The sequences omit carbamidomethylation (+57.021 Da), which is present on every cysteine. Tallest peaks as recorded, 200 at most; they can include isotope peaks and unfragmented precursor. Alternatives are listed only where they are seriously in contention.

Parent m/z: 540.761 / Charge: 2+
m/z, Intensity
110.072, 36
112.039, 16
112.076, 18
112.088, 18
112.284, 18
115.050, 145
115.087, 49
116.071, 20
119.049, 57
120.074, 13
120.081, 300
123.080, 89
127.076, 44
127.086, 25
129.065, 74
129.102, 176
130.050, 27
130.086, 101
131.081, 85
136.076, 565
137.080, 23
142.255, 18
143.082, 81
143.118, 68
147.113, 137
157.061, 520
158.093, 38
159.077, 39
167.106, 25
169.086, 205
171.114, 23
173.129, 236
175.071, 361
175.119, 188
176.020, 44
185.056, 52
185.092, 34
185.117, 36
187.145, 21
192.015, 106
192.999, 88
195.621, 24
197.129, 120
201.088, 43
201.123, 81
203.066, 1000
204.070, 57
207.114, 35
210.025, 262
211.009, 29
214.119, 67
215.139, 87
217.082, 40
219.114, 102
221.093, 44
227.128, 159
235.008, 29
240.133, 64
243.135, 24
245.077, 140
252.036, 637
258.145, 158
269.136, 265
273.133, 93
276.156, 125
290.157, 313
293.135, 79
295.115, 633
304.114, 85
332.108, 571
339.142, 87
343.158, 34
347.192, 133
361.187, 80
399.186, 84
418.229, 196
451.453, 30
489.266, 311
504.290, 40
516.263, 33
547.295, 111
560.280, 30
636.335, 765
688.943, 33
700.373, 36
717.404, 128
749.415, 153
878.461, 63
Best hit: SDEIFAAAQ[+0.9840]K [0.90]
Mods: deamidation on Q9 | Bond coverage: 8 of 9 | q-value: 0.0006 | Neutral mass: 1079.507 Da | Residues the ladder does not order: S1-D2
Annotated peaks: b2 203.066, y6 636.335, b3 332.108, a2 175.071, y5 489.266, immonium F 120.081, y4 418.229, y1-H2O 129.102, y2-H2O 258.145, y7 749.415, y1 147.113, y3 347.192, y2 276.156, y1-NH3 130.086, a3 304.114, FAAA internal 361.187, AAA internal 214.119, y8 878.461, b2 isotope 204.070, b2-H2O 185.056, AAAQ[+0.9840] internal 343.158

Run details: The sample was taken from Synechococcus elongatus PCC 7942 = FACHB-805. The sample: strain: PCC 7942; material: cells; genotype: sucrose export strain (CscB-SPS); extract: streptavidin-enriched biotinylated proteins; comparison: ManS-APEX2 bait versus parent strain without fusion. Proteins were digested with trypsin. Instrument | Q Exactive. Note that fragments of known charge are reported as if singly charged.